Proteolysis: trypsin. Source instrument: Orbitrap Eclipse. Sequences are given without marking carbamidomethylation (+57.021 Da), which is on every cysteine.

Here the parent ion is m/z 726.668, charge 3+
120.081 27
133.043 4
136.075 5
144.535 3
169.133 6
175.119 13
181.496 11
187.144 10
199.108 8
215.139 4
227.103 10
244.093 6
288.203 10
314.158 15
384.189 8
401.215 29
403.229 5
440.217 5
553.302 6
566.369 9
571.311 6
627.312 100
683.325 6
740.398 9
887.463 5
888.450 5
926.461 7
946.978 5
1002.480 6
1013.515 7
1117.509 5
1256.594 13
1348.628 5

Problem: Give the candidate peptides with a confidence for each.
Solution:
1. TIQDLMQACDDFIPEPER | very high

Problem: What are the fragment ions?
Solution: imm F (120.08) | imm C(cam) (133.04) | y1 (175.12) | a2 (187.14) | int PE-CO (199.11) | b2 (215.14) | int PE (227.10) | int QD (244.09) | y5²⁺ (314.16) | y3-NH3 (384.19) | y3 (401.22) | b4-H2O (440.22) | b5-H2O (553.30) | b5 (571.31) | y5 (627.31) | y6 (740.40) | y7 (887.46) | y8 (1002.48) | y9 (1117.51)

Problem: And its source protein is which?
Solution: Elongation factor Tu (TGME49_262380, A0A125YJ84), residues 343 to 360.